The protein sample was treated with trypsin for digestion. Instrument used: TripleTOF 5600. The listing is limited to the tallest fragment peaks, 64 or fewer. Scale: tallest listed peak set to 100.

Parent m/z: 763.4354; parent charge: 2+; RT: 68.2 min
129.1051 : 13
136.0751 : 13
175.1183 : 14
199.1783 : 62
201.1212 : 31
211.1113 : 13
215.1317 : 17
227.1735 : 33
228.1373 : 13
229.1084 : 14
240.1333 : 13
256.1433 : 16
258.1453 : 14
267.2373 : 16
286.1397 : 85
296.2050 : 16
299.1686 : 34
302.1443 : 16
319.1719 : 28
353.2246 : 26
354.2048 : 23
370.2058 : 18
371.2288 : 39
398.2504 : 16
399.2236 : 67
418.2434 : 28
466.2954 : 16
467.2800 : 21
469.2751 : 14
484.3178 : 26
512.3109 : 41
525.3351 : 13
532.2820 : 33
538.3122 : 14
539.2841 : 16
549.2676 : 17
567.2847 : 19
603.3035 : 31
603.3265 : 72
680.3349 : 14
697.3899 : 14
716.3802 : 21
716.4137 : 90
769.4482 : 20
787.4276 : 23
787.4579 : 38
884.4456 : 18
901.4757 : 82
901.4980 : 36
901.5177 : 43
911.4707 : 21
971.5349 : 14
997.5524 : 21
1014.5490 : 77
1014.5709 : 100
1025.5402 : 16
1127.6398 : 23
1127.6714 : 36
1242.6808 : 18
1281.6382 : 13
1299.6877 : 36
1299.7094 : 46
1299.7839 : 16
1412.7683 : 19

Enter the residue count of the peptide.
Peptide length = 15 residues.

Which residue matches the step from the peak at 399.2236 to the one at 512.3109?
The observed gap, 113.0873, agrees with the residue mass of leucine or isoleucine (L/I), 113.0841.

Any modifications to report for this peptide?
No, nothing to report.

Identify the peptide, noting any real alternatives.
ILGDILNALANVSGR - firm, 99%

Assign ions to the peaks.
| m/z | ion |
|---|---|
| 175.1183 | y1 |
| 199.1783 | a2 |
| 227.1735 | b2 |
| 286.1397 | internal LGD |
| 299.1686 | internal LNA |
| 302.1443 | y3-NH3 |
| 319.1719 | y3 |
| 370.2058 | internal NALA |
| 371.2288 | a4 |
| 399.2236 | b4 |
| 418.2434 | y4 |
| 512.3109 | b5 |
| 532.2820 | y5 |
| 603.3265 | y6 |
| 716.4137 | y7 |
| 787.4276 | y8 |
| 884.4456 | y9-NH3 |
| 901.4757 | y9 |
| 997.5524 | y10-NH3 |
| 1014.5709 | y10 |
| 1127.6398 | y11 |
| 1242.6808 | y12 |
| 1299.7094 | y13 |
| 1412.7683 | y14 |

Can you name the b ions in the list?
b2, b4 and b5.

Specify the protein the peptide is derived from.
Serine/threonine-protein kinase ULK4 (Ulk4, Q3V129), residues 817 to 831.

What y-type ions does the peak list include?
y1, y3, y4, y5, y6, y7, y8, y9, y10, y11, y12, y13 and y14.

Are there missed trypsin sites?
Missed sites: 0.